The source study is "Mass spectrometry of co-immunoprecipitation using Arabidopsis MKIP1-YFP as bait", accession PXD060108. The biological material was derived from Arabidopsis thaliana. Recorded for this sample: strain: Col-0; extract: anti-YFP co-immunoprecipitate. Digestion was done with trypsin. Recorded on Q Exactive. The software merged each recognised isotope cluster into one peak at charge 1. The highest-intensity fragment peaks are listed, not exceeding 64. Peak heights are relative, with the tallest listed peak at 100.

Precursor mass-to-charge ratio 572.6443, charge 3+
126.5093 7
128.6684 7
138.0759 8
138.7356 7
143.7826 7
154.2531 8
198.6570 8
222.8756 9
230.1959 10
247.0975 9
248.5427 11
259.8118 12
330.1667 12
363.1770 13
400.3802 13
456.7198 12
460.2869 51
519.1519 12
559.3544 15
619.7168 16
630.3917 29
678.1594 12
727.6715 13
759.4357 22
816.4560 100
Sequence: DGVSELVSIGEAVTALR
Assignment confidence: high, 90%
Mods: none | Mass error: +0.5 ppm | Cleavages seen: 5 of 16 | Observed mass: 1714.911 Da | Residues whose order the peaks leave open: D1-I9, T14-R17
Ion assignments:
126.5093 7 unassigned
128.6684 7 unassigned
138.0759 8 unassigned
138.7356 7 unassigned
143.7826 7 unassigned
154.2531 8 unassigned
198.6570 8 unassigned
222.8756 9 unassigned
230.1959 10 unassigned
247.0975 9 unassigned
248.5427 11 unassigned
259.8118 12 unassigned
330.1667 12 int. SEL
363.1770 13 unassigned
400.3802 13 unassigned
456.7198 12 unassigned
460.2869 51 y4
519.1519 12 unassigned
559.3544 15 y5
619.7168 16 unassigned
630.3917 29 y6
678.1594 12 unassigned
727.6715 13 unassigned
759.4357 22 y7
816.4560 100 y8